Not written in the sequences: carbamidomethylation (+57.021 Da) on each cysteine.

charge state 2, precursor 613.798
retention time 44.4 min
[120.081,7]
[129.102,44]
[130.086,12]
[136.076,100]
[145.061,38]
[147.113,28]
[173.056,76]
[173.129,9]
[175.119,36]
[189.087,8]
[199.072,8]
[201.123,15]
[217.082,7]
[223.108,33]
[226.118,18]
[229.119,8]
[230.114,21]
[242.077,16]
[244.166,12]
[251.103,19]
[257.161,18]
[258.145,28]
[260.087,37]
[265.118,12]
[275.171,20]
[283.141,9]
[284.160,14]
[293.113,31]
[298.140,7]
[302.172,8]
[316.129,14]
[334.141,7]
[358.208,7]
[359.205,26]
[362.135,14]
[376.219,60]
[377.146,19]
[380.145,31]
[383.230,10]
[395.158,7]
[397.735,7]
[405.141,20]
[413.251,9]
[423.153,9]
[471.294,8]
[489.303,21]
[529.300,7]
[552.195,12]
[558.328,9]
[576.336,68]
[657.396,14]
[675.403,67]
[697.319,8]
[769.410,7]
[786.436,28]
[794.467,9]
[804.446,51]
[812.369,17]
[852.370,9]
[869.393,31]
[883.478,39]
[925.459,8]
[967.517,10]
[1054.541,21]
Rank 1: [+43.0058]-ESYEVSLTQK (99%)
Chemical formula: C52H83N13O21; Calculated mass: 1225.5826 Da; Protein match: OCIA domain-containing protein 1 (OCIAD1, Q9NX40); Protein's organism: Homo sapiens; Measured neutral mass: 1225.581 Da
Fragment matches: 129.102 -> y1-H2O, 130.086 -> y1-NH3, 136.076 -> immonium Y, 145.061 -> a1, 147.113 -> y1, 173.056 -> b1, 173.129 -> SL-CO internal, 201.123 -> SL internal, 223.108 -> SY-CO internal, 229.119 -> EV internal, 230.114 -> TQ internal, 242.077 -> b2-H2O, 251.103 -> SY internal, 257.161 -> y2-H2O, 258.145 -> y2-NH3, 260.087 -> b2, 265.118 -> YE-CO internal, 275.171 -> y2, 284.160 -> SLT-H2O internal, 293.113 -> YE internal, 302.172 -> SLT internal, 358.208 -> y3-H2O, 362.135 -> SYE-H2O internal, 376.219 -> y3, 380.145 -> SYE internal, 395.158 -> a3, 405.141 -> b3-H2O, 423.153 -> b3, 471.294 -> y4-H2O, 489.303 -> y4, 552.195 -> b4, 558.328 -> y5-H2O, 576.336 -> y5, 657.396 -> y6-H2O, 675.403 -> y6, 786.436 -> y7-H2O, 804.446 -> y7, 967.517 -> y8, 1054.541 -> y9

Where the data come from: Derived from Homo sapiens. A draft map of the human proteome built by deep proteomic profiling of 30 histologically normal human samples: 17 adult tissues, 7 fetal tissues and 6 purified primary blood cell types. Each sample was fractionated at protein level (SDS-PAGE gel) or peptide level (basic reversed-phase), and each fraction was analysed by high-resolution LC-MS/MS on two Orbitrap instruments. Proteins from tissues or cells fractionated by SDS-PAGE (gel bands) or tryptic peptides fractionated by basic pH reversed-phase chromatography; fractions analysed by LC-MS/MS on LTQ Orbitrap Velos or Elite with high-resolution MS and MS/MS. Sample conditions: clinical group: histologically normal; time: adult; material: CD4+ T cells; extract: basic reversed-phase peptide fractionation; method: basic reversed-phase fractionation, LTQ Orbitrap Elite; fraction: 23. Peptides were generated by digestion with trypsin. Tandem mass spectra were obtained by HCD.